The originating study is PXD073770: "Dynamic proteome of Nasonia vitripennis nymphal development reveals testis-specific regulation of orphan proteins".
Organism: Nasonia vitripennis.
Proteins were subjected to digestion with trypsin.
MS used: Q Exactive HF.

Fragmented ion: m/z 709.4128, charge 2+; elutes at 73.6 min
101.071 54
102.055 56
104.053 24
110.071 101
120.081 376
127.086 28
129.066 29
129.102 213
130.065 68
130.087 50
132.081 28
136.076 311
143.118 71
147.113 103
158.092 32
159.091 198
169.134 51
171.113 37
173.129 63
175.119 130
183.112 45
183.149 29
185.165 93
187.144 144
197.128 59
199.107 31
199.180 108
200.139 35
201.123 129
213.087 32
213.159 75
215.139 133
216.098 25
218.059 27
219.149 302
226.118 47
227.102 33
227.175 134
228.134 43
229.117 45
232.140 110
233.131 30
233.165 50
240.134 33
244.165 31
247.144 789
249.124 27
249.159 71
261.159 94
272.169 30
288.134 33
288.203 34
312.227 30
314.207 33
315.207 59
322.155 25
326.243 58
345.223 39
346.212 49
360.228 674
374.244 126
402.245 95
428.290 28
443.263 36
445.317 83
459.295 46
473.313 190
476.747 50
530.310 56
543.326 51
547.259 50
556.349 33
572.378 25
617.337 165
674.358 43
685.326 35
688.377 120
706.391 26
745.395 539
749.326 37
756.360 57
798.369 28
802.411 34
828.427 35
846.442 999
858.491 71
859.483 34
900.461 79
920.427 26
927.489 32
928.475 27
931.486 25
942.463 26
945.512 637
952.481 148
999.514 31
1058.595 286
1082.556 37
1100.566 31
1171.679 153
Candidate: VFLLVTGASQGIGR
Probability correct: 99%
Modifications: none; Elemental formula: C64H108N18O18; Share of listed intensity explained: 68%; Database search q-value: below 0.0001; Species: Nasonia vitripennis; Stretches of unproven order: V1-F2
Annotated peaks: Imm-Q (101.071), Imm-F (120.081), int(GA) (129.066), int(GI-CO) (143.118), y1-NH3 (158.092), int(GI) (171.113), int(VT-CO) (173.129), y1 (175.119), int(VT-H2O) (183.112), int(LV-CO) (185.165), int(LL-CO) (199.180), int(VT) (201.123), int(LV) (213.159), int(SQ) (216.098), a2 (219.149), int(LL) (227.175), int(GIG) (228.134), y2 (232.140), int(FL-CO) (233.165), b2 (247.144), int(FL) (261.159), int(LVT) (314.207), int(LLV) (326.243), y3 (345.223), b3 (360.228), int(FLL) (374.244), y4 (402.245), a4 (445.317), b4 (473.313), y5 (530.310), b5 (572.378), y6 (617.337), y7 (688.377), y8 (745.395), y9-H2O (828.427), y9 (846.442), y10-NH3 (928.475), y10 (945.512), y11 (1058.595), y12 (1171.679)